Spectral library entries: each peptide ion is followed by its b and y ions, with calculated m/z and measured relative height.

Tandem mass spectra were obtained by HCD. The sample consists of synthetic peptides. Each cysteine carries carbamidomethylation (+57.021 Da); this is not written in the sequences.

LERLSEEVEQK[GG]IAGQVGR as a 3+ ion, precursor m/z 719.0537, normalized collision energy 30
175.119; 70 "y1"
232.140; 100 "y2"
243.134; 40 "b2"
331.209; 100 "y3"
399.235; 20 "b3"
429.222; 70 "b7^2+"
459.267; 60 "y4"
471.778; 90 "y8^2+"
478.756; 40 "b8^2+"
516.289; 450 "y5"
535.807; 30 "y9^2+"
587.326; 999 "y6"
599.351; 50 "b5"
600.328; 30 "y10^2+"
607.307; 30 "b10^2+"
700.410; 769 "y7"
714.384; 50 "y12^2+"
728.394; 290 "b6"
784.918; 40 "b12^2+"
820.436; 50 "b13^2+"
822.421; 30 "y14^2+"
857.436; 360 "b7"
942.548; 190 "y8"
956.505; 330 "b8"
1021.535; 40 "y17^2+"
1070.607; 70 "y9"
1085.547; 300 "b9"
1199.649; 40 "y10"
1213.606; 250 "b10"

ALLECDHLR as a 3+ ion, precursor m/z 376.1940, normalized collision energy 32
175.119; 490 "y1"
185.128; 220 "b2"
213.135; 140 "y3^2+"
270.648; 60 "y4^2+"
288.203; 360 "y2"
350.663; 290 "y5^2+"
415.185; 110 "y6^2+"
425.262; 989 "y3"
471.727; 110 "y7^2+"
540.289; 410 "y4"
700.320; 999 "y5"
702.313; 40 "b6"
829.362; 679 "y6"
942.446; 40 "y7"

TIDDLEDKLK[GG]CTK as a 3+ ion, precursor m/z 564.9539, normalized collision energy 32
147.113; 120 "y1"
215.139; 150 "b2"
248.160; 30 "y2"
330.166; 30 "b3"
408.191; 90 "y3"
446.258; 30 "y6^2+"
503.771; 60 "y7^2+"
568.292; 50 "y8^2+"
624.834; 190 "y9^2+"
650.329; 90 "y4"
682.348; 160 "y10^2+"
739.861; 999 "y11^2+"
763.413; 90 "y5"
796.403; 90 "y12^2+"
891.508; 30 "y6"
1006.535; 100 "y7"
1135.578; 50 "y8"

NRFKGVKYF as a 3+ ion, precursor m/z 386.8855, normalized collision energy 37
166.086; 730 "y1"
271.151; 999 "b2"
302.172; 79 "b5^2+"
329.150; 191 "y2"
351.706; 34 "b6^2+"
415.753; 146 "b7^2+"
418.220; 281 "b3"
457.245; 157 "y3"
546.315; 236 "b4"
603.336; 359 "b5"
613.334; 34 "y5"
702.405; 370 "b6"
830.500; 56 "b7"

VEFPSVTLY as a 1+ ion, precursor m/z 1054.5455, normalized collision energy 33
229.118; 999 "b2"
295.165; 190 "y2"
376.187; 509 "b3"
396.213; 120 "y3"
473.239; 220 "b4"
560.271; 130 "b5"
659.340; 140 "b6"
679.366; 430 "y6"
760.388; 90 "b7"
826.435; 180 "y7"

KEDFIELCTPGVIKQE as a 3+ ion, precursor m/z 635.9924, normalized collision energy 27
148.060; 50 "y1"
258.145; 10 "b2"
276.119; 70 "y2"
373.172; 20 "b3"
381.687; 60 "b6^2+"
385.724; 999 "y7^2+"
404.214; 200 "y3"
436.248; 120 "y8^2+"
438.229; 60 "b7^2+"
516.263; 20 "y9^2+"
517.298; 150 "y4"
518.244; 10 "b8^2+"
520.240; 50 "b4"
616.366; 40 "y5"
633.324; 140 "b5"
673.388; 140 "y6"
762.367; 320 "b6"
770.441; 799 "y7"
871.488; 100 "y8"
875.451; 210 "b7"
879.958; 10 "b15^2+"
1031.519; 20 "y9"
1035.482; 80 "b8"
1136.529; 120 "b9"

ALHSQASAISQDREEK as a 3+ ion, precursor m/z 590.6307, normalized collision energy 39
147.113; 150 "y1"
185.128; 40 "b2"
276.155; 70 "y2"
281.153; 40 "y4^2+"
322.187; 330 "b3"
383.696; 10 "b8^2+"
402.696; 20 "y6^2+"
405.198; 10 "y3"
409.219; 80 "b4"
446.212; 100 "y7^2+"
502.754; 40 "y8^2+"
537.278; 110 "b5"
538.273; 50 "y9^2+"
561.299; 190 "y4"
581.789; 40 "y10^2+"
608.315; 160 "b6"
617.307; 40 "y11^2+"
676.326; 160 "y5"
681.336; 20 "y12^2+"
695.347; 150 "b7"
724.852; 80 "y13^2+"
747.868; 10 "b14^2+"
766.384; 130 "b8"
793.382; 30 "y14^2+"
804.385; 200 "y6"
891.417; 999 "y7"
1004.501; 200 "y8"
1075.538; 110 "y9"
1162.570; 130 "y10"
1233.607; 110 "y11"
1361.666; 20 "y12"
1448.698; 30 "y13"

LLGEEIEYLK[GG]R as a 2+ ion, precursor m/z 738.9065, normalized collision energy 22
175.119; 280 "y1"
227.175; 280 "b2"
284.197; 90 "b3"
413.239; 230 "b4"
417.257; 290 "y2"
530.341; 240 "y3"
542.282; 270 "b5"
597.312; 80 "y8^2+"
625.822; 999 "y9^2+"
655.366; 280 "b6"
682.364; 440 "y10^2+"
693.404; 430 "y4"
784.409; 210 "b7"
822.447; 819 "y5"
935.531; 460 "y6"
947.472; 120 "b8"
1060.556; 130 "b9"
1064.573; 460 "y7"
1193.616; 70 "y8"
1250.638; 569 "y9"
1302.694; 170 "b10"

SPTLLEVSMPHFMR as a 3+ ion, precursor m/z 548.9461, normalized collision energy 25
175.119; 30 "y1"
185.092; 240 "b2"
286.140; 140 "b3"
295.647; 30 "y4^2+"
306.159; 30 "y2"
344.173; 290 "y5^2+"
399.224; 140 "b4"
409.694; 90 "y6^2+"
453.210; 130 "y7^2+"
502.744; 320 "y8^2+"
512.308; 90 "b5"
567.265; 500 "y9^2+"
590.287; 50 "y4"
623.807; 999 "y10^2+"
641.350; 60 "b6"
680.349; 370 "y11^2+"
687.340; 539 "y5"
730.873; 450 "y12^2+"
735.860; 20 "b13^2+"
740.419; 40 "b7"
779.399; 30 "y13^2+"
818.380; 80 "y6"
827.451; 30 "b8"
905.412; 220 "y7"
1004.480; 110 "y8"
1133.523; 70 "y9"
1246.607; 30 "y10"

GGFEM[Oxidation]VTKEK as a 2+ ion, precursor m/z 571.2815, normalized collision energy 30
115.050; 390 "b2"
147.113; 999 "y1"
262.119; 589 "b3"
276.155; 569 "y2"
376.205; 80 "y6^2+"
391.161; 290 "b4"
404.250; 500 "y3"
440.726; 480 "y7^2+"
505.298; 889 "y4"
514.260; 969 "y8^2+"
538.197; 300 "b5"
542.771; 579 "y9^2+"
604.366; 709 "y5"
637.265; 210 "b6"
738.313; 250 "b7"
751.402; 919 "y6"
866.408; 130 "b8"
880.444; 919 "y7"
995.450; 370 "b9"
1027.513; 140 "y8"

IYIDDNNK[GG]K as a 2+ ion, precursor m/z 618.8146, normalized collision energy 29
147.113; 30 "y1"
277.155; 659 "b2"
389.251; 70 "y2"
390.239; 20 "b3"
480.741; 100 "y7^2+"
503.294; 50 "y3"
505.266; 20 "b4"
562.273; 549 "y8^2+"
617.337; 120 "y4"
732.363; 230 "y5"
847.390; 789 "y6"
848.378; 200 "b7"
960.474; 999 "y7"
1123.538; 250 "y8"